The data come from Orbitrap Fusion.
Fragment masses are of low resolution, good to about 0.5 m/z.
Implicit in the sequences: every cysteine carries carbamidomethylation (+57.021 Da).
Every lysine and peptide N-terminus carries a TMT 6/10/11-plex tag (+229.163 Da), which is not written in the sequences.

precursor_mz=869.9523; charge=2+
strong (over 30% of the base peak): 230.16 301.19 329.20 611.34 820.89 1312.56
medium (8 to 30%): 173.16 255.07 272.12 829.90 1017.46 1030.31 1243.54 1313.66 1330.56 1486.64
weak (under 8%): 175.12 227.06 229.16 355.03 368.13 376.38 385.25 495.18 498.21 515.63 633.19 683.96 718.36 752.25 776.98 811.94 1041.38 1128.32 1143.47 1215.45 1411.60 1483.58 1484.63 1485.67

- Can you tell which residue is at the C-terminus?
  Arginine, i.e. R.

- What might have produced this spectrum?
    VPS[Phospho]EGAYDIILPR, 0.99

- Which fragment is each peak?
  y1 +R at 175.12 | y2 +P at 272.12 | y3 +L at 385.25 | y4 +I at 498.21 | y5 +I at 611.34 | y9 at 1017.46 | b1 +V at 329.20 | b8 at 1128.32 | y2-NH3 at 255.07 | y3-NH3 at 368.13 | y11-H3PO4 at 1215.45 | y12-H3PO4 at 1312.56 | b3-H3PO4 at 495.18 | b6-H3PO4 at 752.25 | b8-H3PO4 at 1030.31 | b9-H3PO4 at 1143.47 | a1 at 301.19 | precursor-H3PO4++ at 820.89

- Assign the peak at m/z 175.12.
  m/z 175.12 is identified as y1, representing the last residue (R), charge 1+.

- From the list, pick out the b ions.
  b1 and b8.

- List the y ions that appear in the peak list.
  y1, y2, y3, y4, y5 and y9.

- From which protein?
  G-protein coupled receptor family C group 5 member C (GPRC5C, Q9NQ84), residues 381 to 393.